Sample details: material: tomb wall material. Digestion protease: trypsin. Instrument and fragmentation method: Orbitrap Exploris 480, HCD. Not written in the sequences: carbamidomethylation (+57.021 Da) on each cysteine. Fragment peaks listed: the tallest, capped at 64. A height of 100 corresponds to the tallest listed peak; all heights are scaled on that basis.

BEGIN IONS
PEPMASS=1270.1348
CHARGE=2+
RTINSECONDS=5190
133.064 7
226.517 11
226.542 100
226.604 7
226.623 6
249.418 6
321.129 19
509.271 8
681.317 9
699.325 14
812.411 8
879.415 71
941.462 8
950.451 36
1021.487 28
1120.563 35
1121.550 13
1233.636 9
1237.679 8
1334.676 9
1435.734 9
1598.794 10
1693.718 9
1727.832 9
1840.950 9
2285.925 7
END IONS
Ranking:
1) GALEEAGALEYTTIVAAPASDSAGFK, 90%
Theoretical neutral mass: 2538.2490 Da
Error: +2.4 ppm
Matched intensity: 57%
Cleavages seen: 11 of 25
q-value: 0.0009
Measured neutral mass: 2538.255 Da
Residues the ladder does not order: G1-A8, P18-D21, S22-K26
Peak annotations:
- 509.271: y5
- 681.317: b8-18
- 699.325: b8
- 812.411: b9
- 879.415: y9
- 941.462: b10
- 950.451: y10
- 1021.487: y11
- 1120.563: y12
- 1233.636: y13
- 1334.676: y14
- 1435.734: y15
- 1598.794: y16
- 1727.832: y17